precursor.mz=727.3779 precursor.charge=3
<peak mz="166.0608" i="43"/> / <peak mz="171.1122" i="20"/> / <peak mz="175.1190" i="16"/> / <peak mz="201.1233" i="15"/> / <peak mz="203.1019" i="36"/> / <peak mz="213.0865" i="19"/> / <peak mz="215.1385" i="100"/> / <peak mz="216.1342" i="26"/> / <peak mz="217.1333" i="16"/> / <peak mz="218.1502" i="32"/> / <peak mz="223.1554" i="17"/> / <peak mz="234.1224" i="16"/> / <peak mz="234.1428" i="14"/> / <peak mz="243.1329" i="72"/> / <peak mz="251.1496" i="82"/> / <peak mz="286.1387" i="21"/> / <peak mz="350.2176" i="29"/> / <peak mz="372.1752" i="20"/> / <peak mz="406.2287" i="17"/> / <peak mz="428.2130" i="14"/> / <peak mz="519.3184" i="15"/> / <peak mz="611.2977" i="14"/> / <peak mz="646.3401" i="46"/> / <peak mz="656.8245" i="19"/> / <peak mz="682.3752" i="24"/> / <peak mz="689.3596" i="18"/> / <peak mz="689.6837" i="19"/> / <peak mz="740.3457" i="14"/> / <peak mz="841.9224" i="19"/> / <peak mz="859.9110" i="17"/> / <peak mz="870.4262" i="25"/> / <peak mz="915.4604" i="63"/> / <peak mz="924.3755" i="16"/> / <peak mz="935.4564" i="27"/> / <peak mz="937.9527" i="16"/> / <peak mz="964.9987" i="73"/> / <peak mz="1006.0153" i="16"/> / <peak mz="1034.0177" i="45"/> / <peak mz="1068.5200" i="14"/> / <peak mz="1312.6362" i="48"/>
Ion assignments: b2 (171.1122), y2-18 (216.1342), y2 (234.1428), b3 (286.1387), y4 (406.2287), y6 (682.3752), y19^3 (689.6837), y19^2 (1034.0177)
What it could be:
  IGDVVRINSDDSNLYLTASK (90%)
Modified residues: none | Formula: C93H154N26O34 | Calculated monoisotopic mass: 2179.1121 Da | Matched intensity: 16% | Bonds covered: 6 of 19 | Protein: Ras-related protein Rab-34 (RAB34, Q9BZG1) | Position in protein: 233-252 | Organism: Homo sapiens | Observed mass: 2179.112 Da | Stretches of unproven order: V4-L14, Y15-L16, T17-A18, S19-K20
Probably co-isolated: LEEMGFKDTDPDSKPFSLQETYEAK (4+, m/z 727.09): y2 (218.1502), b2 (243.1329), b3 (372.1752), y5 (611.2977), y6 (740.3457), y9 (1068.5200), y11 (1312.6362)

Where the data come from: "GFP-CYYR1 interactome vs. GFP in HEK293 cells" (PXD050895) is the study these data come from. The sample was taken from Homo sapiens. Experimental condition: strain: HEK293; material: cell lysate; extract: GFP-Trap affinity pull-down. Protease for the digest: trypsin. Acquisition details: instrument Q Exactive HF-X, fragmentation HCD.